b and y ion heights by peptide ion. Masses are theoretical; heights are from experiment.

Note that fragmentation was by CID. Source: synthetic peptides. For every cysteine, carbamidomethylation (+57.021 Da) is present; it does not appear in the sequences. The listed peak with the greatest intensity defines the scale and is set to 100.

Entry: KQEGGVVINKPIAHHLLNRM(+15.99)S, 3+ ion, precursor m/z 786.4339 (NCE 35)
- m_z 1051.07, h 100, ion y19^2
- m_z 986.55, h 68, ion y18^2
- m_z 1115.10, h 46, ion y20^2
- m_z 879.99, h 44, ion y15^2
- m_z 716.90, h 39, ion y12^2
- m_z 652.85, h 37, ion y11^2
- m_z 830.46, h 29, ion y14^2
- m_z 886.46, h 27, ion y7
- m_z 749.40, h 24, ion y6
- m_z 698.38, h 20, ion b7
- m_z 861.49, h 20, ion b16^2
- m_z 636.31, h 17, ion y5
- m_z 1053.61, h 17, ion b10
- m_z 736.42, h 15, ion b14^2
- m_z 804.95, h 15, ion b15^2
- m_z 1023.52, h 15, ion y8
- m_z 1304.69, h 15, ion y11
- m_z 599.31, h 12, ion b6
- m_z 811.47, h 12, ion b8
- m_z 958.04, h 12, ion y17^2
- m_z 773.92, h 10, ion y13^2
- m_z 925.51, h 10, ion b9
- m_z 443.22, h 7, ion b4
- m_z 512.26, h 7, ion y8^2
- m_z 523.23, h 7, ion y4
- m_z 918.04, h 7, ion b17^2
- m_z 929.53, h 7, ion y16^2
- m_z 975.06, h 7, ion b18^2
- m_z 1094.55, h 7, ion y9
- m_z 386.20, h 5, ion b3
- m_z 443.73, h 5, ion y7^2
- m_z 547.78, h 5, ion y9^2
- m_z 667.89, h 5, ion b13^2
- m_z 1334.78, h 5, ion b13
- m_z 257.16, h 2, ion b2
- m_z 500.25, h 2, ion b5
- m_z 604.32, h 2, ion y10^2
- m_z 632.37, h 2, ion b12^2
- m_z 1207.64, h 2, ion y10
- m_z 1471.84, h 2, ion b14

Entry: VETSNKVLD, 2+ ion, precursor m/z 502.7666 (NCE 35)
- m_z 776.41, h 100, ion y7
- m_z 436.25, h 98, ion b8^2
- m_z 758.40, h 89, ion b7
- m_z 871.49, h 44, ion b8
- m_z 247.13, h 38, ion y2
- m_z 229.12, h 36, ion b2
- m_z 474.29, h 31, ion y4
- m_z 675.37, h 17, ion y6
- m_z 379.71, h 13, ion b7^2
- m_z 659.34, h 10, ion b6
- m_z 453.23, h 9, ion y8^2
- m_z 588.34, h 8, ion y5
- m_z 330.17, h 7, ion b3
- m_z 388.71, h 7, ion y7^2
- m_z 417.20, h 6, ion b4
- m_z 531.24, h 6, ion b5
- m_z 905.46, h 4, ion y8
- m_z 346.20, h 3, ion y3
- m_z 338.19, h 1, ion y6^2

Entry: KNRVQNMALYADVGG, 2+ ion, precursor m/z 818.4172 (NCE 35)
- m_z 702.86, h 100, ion b12^2
- m_z 752.39, h 70, ion b13^2
- m_z 780.90, h 31, ion b14^2
- m_z 1055.58, h 24, ion b9
- m_z 694.34, h 15, ion y7
- m_z 645.34, h 14, ion b11^2
- m_z 942.49, h 11, ion b8
- m_z 1218.64, h 11, ion b10
- m_z 609.82, h 9, ion b10^2
- m_z 871.46, h 9, ion b7
- m_z 528.29, h 6, ion b9^2
- m_z 581.26, h 6, ion y6
- m_z 626.37, h 6, ion b5
- m_z 740.42, h 4, ion b6
- m_z 754.37, h 4, ion y14^2
- m_z 498.31, h 3, ion b4
- m_z 765.38, h 3, ion y8
- m_z 1289.68, h 3, ion b11
- m_z 399.25, h 2, ion b3
- m_z 418.19, h 2, ion y5
- m_z 471.75, h 2, ion b8^2
- m_z 697.35, h 2, ion y13^2
- m_z 1393.69, h 2, ion y13
- m_z 1404.71, h 2, ion b12
- m_z 1507.73, h 2, ion y14

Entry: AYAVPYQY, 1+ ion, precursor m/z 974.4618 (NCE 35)
- m_z 570.26, h 100, ion y4
- m_z 793.39, h 15, ion b7
- m_z 669.32, h 7, ion y5
- m_z 310.14, h 4, ion y2
- m_z 665.33, h 3, ion b6
- m_z 740.36, h 3, ion y6
- m_z 405.21, h 1, ion b4
- m_z 473.20, h 1, ion y3

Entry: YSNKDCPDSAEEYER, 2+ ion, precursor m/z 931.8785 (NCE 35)
- m_z 1095.46, h 100, ion y9
- m_z 1255.49, h 81, ion y10
- m_z 883.38, h 80, ion y7
- m_z 1370.52, h 60, ion y11
- m_z 980.38, h 39, ion b8
- m_z 768.30, h 32, ion b6
- m_z 749.81, h 31, ion y12^2
- m_z 608.27, h 29, ion b5
- m_z 806.83, h 25, ion y13^2
- m_z 850.35, h 17, ion y14^2
- m_z 467.22, h 15, ion y3
- m_z 596.27, h 15, ion y4
- m_z 725.31, h 10, ion y5
- m_z 796.35, h 10, ion y6
- m_z 1267.49, h 10, ion b11
- m_z 493.24, h 9, ion b4
- m_z 1396.53, h 9, ion b12
- m_z 998.41, h 8, ion y8
- m_z 1688.64, h 6, ion b14
- m_z 865.35, h 5, ion b7
- m_z 1138.45, h 5, ion b10
- m_z 1067.41, h 4, ion b9
- m_z 365.15, h 3, ion b3
- m_z 1498.61, h 3, ion y12
- m_z 1559.60, h 3, ion b13
- m_z 304.16, h 2, ion y2
- m_z 628.25, h 1, ion y10^2

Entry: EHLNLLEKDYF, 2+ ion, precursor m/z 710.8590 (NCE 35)
- m_z 628.32, h 100, ion b10^2
- m_z 546.79, h 39, ion b9^2
- m_z 1092.57, h 20, ion b9
- m_z 329.15, h 17, ion y2
- m_z 814.40, h 17, ion y6
- m_z 646.34, h 16, ion y10^2
- m_z 572.27, h 15, ion y4
- m_z 849.45, h 13, ion b7
- m_z 1154.61, h 13, ion y9
- m_z 701.31, h 11, ion y5
- m_z 1041.53, h 11, ion y8
- m_z 607.32, h 10, ion b5
- m_z 380.19, h 8, ion b3
- m_z 720.40, h 8, ion b6
- m_z 267.11, h 7, ion b2
- m_z 407.70, h 7, ion y6^2
- m_z 927.48, h 7, ion y7
- m_z 977.54, h 4, ion b8
- m_z 1255.63, h 4, ion b10
- m_z 494.24, h 3, ion b4
- m_z 489.27, h 1, ion b8^2
- m_z 577.81, h 1, ion y9^2

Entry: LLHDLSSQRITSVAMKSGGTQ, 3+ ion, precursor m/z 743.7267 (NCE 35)
- m_z 668.36, h 100, ion y13^2
- m_z 933.47, h 30, ion y18^2
- m_z 819.42, h 19, ion y16^2
- m_z 1042.05, h 19, ion b20^2
- m_z 761.42, h 17, ion b14^2
- m_z 875.96, h 16, ion y17^2
- m_z 1002.00, h 16, ion y19^2
- m_z 725.90, h 11, ion b13^2
- m_z 779.37, h 9, ion y8
- m_z 582.33, h 8, ion b10^2
- m_z 632.85, h 8, ion b11^2
- m_z 708.33, h 8, ion y7
- m_z 934.51, h 7, ion b17^2
- m_z 525.79, h 6, ion b9^2
- m_z 965.47, h 6, ion y10
- m_z 676.37, h 5, ion b12^2
- m_z 732.39, h 5, ion y14^2
- m_z 577.29, h 4, ion y6
- m_z 592.35, h 4, ion b5
- m_z 775.90, h 4, ion y15^2
- m_z 826.94, h 4, ion b15^2
- m_z 878.44, h 4, ion y9
- m_z 991.53, h 4, ion b19^2
- m_z 1066.52, h 4, ion y11
- m_z 364.23, h 3, ion b3
- m_z 479.26, h 3, ion b4
- m_z 679.38, h 3, ion b6
- m_z 766.41, h 2, ion b7
- m_z 890.99, h 2, ion b16^2
- m_z 963.02, h 2, ion b18^2
- m_z 449.20, h 1, ion y5
- m_z 894.47, h 1, ion b8

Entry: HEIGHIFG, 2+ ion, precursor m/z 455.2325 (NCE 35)
- m_z 344.18, h 100, ion b6^2
- m_z 417.72, h 92, ion b7^2
- m_z 574.27, h 54, ion b5
- m_z 687.36, h 54, ion b6
- m_z 223.11, h 37, ion y2
- m_z 287.64, h 33, ion b5^2
- m_z 643.36, h 13, ion y6
- m_z 267.11, h 10, ion b2
- m_z 437.21, h 8, ion b4
- m_z 336.19, h 7, ion y3
- m_z 772.40, h 6, ion y7
- m_z 380.19, h 3, ion b3
- m_z 530.27, h 3, ion y5

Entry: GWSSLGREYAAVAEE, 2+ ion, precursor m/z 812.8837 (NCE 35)
- m_z 1277.63, h 100, ion b12
- m_z 739.36, h 55, ion b14^2
- m_z 1178.56, h 33, ion b11
- m_z 639.32, h 32, ion b12^2
- m_z 1107.52, h 23, ion b10
- m_z 1348.66, h 22, ion b13
- m_z 348.14, h 20, ion y3
- m_z 674.84, h 20, ion b13^2
- m_z 589.28, h 18, ion y6
- m_z 1036.48, h 16, ion b9
- m_z 447.21, h 11, ion y4
- m_z 518.25, h 8, ion y5
- m_z 784.37, h 8, ion y14^2
- m_z 1037.49, h 7, ion y9
- m_z 691.33, h 6, ion y13^2
- m_z 873.42, h 6, ion b8
- m_z 1094.51, h 6, ion y10
- m_z 277.10, h 4, ion y2
- m_z 604.30, h 4, ion y11^2
- m_z 647.82, h 4, ion y12^2
- m_z 744.38, h 4, ion b7
- m_z 752.35, h 4, ion y7
- m_z 437.21, h 2, ion b8^2
- m_z 519.25, h 2, ion y9^2
- m_z 531.26, h 2, ion b5
- m_z 554.26, h 2, ion b10^2
- m_z 881.39, h 1, ion y8
- m_z 1294.63, h 1, ion y12
- m_z 1381.66, h 1, ion y13

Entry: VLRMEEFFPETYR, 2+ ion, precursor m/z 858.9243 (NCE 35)
- m_z 959.46, h 100, ion y7
- m_z 1052.52, h 93, ion b8
- m_z 1088.50, h 87, ion y8
- m_z 758.39, h 78, ion b6
- m_z 812.39, h 78, ion y6
- m_z 1278.62, h 76, ion b10
- m_z 665.33, h 74, ion y5
- m_z 1348.59, h 62, ion y10
- m_z 629.34, h 54, ion b5
- m_z 439.23, h 43, ion y3
- m_z 369.26, h 38, ion b3
- m_z 905.45, h 29, ion b7
- m_z 1217.55, h 29, ion y9
- m_z 771.87, h 26, ion b12^2
- m_z 809.39, h 26, ion y12^2
- m_z 752.85, h 25, ion y11^2
- m_z 1542.73, h 24, ion b12
- m_z 526.77, h 16, ion b8^2
- m_z 568.27, h 15, ion y4
- m_z 500.30, h 13, ion b4
- m_z 1149.58, h 12, ion b9
- m_z 1379.67, h 12, ion b11
- m_z 480.23, h 10, ion y7^2
- m_z 690.34, h 10, ion b11^2
- m_z 338.18, h 9, ion y2
- m_z 575.29, h 9, ion b9^2
- m_z 453.23, h 7, ion b7^2
- m_z 544.76, h 7, ion y8^2
- m_z 609.28, h 7, ion y9^2
- m_z 639.81, h 4, ion b10^2
- m_z 674.80, h 4, ion y10^2
- m_z 406.70, h 1, ion y6^2

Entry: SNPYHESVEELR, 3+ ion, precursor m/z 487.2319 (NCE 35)
- m_z 629.81, h 100, ion y10^2
- m_z 202.08, h 10, ion b2
- m_z 546.29, h 6, ion y4
- m_z 417.25, h 2, ion y3
- m_z 457.70, h 2, ion b8^2
- m_z 288.20, h 1, ion y2
- m_z 581.28, h 1, ion y9^2